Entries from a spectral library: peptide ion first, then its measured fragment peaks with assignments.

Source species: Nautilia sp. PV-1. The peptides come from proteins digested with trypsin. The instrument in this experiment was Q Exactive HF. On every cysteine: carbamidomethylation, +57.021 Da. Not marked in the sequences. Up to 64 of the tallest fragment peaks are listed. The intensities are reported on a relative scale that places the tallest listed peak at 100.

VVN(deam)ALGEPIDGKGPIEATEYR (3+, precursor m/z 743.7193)
129.1021	13	?
136.0753	2	Y immonium
141.1017	3	?
159.0761	4	N(deam)A-CO internal
170.0595	4	?
171.1489	73	a2
175.1185	3	y1
180.6111	3	?
183.1490	10	PI-CO internal
187.0709	9	N(deam)A internal
199.1438	33	b2
211.1436	3	PI internal
225.1590	3	?
283.1389	3	?
284.1232	3	GEP internal
286.1396	11	VN(deam)A internal
300.1549	14	N(deam)AL internal
303.3501	12	?
313.1862	4	?
314.1710	4	b3
326.1707	16	PID internal
338.1818	18	y2
383.1909	8	PIDG internal
385.2065	4	b4
399.2226	9	VN(deam)AL internal
468.2085	5	?
486.2192	8	?
498.2535	10	?
511.2864	16	PIDGK internal
512.2361	3	?
597.3214	5	?
610.8151	9	y11 2+
639.3079	12	y5
668.3285	11	y12 2+
670.3395	14	?
685.4001	3	?
700.4223	11	?
706.0058	4	?
725.8730	3	?
764.3890	3	?
768.3516	9	y6
773.3970	100	y14 2+
828.9158	4	y15-H2O 2+
838.4161	9	?
866.4305	34	y16 2+
922.9753	17	y17 2+
923.4700	31	y17 2+ iso1
958.4883	4	y18 2+
958.9919	12	?
978.4861	14	y8
1007.4897	5	y19-NH3 2+
1015.5091	5	?
1016.0032	44	y19 2+
1035.5068	49	y9
1163.5985	4	y10
1220.6259	19	y11
1335.6489	14	y12
1365.8264	3	?
1545.7867	16	y14
1547.7942	8	?
Certainty: 0.98

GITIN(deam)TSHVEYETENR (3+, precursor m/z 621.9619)
110.0714	12	H immonium
129.1021	24	?
136.0755	11	Y immonium
143.1178	82	a2
150.2367	7	?
171.1126	14	b2
175.1188	11	y1
180.1018	7	?
187.1440	60	?
201.1227	9	?
214.7068	100	?
243.1077	26	?
254.1490	13	b3-H2O
261.1549	9	?
272.1597	7	b3
289.1613	7	y2
303.3246	12	?
322.1859	9	?
418.2028	7	y3
441.1738	9	N(deam)TSH internal
491.2443	10	?
519.2527	9	y4
588.7672	14	y9 2+
589.7619	8	?
592.2918	35	?
607.0396	9	?
691.3588	34	?
740.3154	25	y12 2+
740.8215	30	y12 2+ iso1
774.3941	27	?
796.8601	10	y13 2+
811.3471	11	y6
838.3916	27	y14-H2O 2+
847.3824	31	y14 2+
887.4921	43	?
894.4567	9	?
912.4630	8	?
922.3862	9	y7-H2O
940.4003	47	y7
1039.4620	25	y8
Certainty: 0.95